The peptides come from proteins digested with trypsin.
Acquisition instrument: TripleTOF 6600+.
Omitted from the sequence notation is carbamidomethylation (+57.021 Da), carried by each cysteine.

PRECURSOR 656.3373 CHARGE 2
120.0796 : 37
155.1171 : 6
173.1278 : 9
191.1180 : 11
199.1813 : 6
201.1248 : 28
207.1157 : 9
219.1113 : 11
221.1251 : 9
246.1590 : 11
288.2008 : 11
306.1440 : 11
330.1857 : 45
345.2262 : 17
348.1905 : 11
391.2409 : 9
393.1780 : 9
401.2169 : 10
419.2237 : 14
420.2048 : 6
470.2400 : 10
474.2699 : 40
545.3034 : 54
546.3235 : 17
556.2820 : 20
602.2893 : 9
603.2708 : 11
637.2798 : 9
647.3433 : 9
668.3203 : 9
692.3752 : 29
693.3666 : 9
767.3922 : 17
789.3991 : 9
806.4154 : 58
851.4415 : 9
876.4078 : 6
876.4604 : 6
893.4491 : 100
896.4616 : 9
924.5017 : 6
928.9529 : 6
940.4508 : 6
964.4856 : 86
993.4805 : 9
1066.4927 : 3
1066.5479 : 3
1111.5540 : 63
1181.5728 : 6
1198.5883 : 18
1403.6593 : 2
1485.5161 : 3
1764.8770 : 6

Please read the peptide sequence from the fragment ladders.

Charge 2+ and m/z 656.3373 put the neutral mass of the precursor at 1310.660 Da.

y ions in order from the C-terminus, measured from water plus a proton (19.018):
y2 246.1590: +227.1412 = possibly A + R, or L/I + N, or Q + V
y3 345.2262: +99.0672 = V
y4 474.2699: +129.0437 = E
y5 545.3034: +71.0335 = A
y6 692.3752: +147.0718 = F
y7 806.4154: +114.0402 = N
y8 893.4491: +87.0337 = S
y9 964.4856: +71.0365 = A
y10 1111.5540: +147.0684 = F
y11 1198.5883: +87.0343 = S
What is left from the last y ion to MH+: 113.08 = L/I

b ladder, read from the N-terminal end, beginning with a proton (1.007):
b2 201.1248: +200.1175 = possibly L/I + S, or T + V
b3 348.1905: +147.0657 = F
b4 419.2237: +71.0332 = A

Putting the steps together: LSFASNFAEV[227.1412]. This is not a full sequence. Each L may be isoleucine.

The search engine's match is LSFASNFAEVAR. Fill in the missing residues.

- AR: calculated 227.138, observed 227.1412
The whole peptide comes to 1310.662 Da, against 1310.660 measured.

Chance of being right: 99%
Marked peaks: y2 (246.1590), y3 (345.2262), y4 (474.2699), y5 (545.3034), y6 (692.3752), y7 (806.4154), y8 (893.4491), y9 (964.4856), y10 (1111.5540), y10++ (556.2820), y11 (1198.5883), b2 (201.1248), b3 (348.1905), b4 (419.2237), y7-NH3 (789.3991), y11-NH3 (1181.5728), b3-H2O (330.1857), b4-H2O (401.2169), b6-H2O (602.2893), b6-NH3 (603.2708), a2 (173.1278), p-H2O++ (647.3433), FA-CO internal (191.1180), FA internal (219.1113), SFA internal (306.1440), SFAS internal (393.1780), imm(F) (120.0796)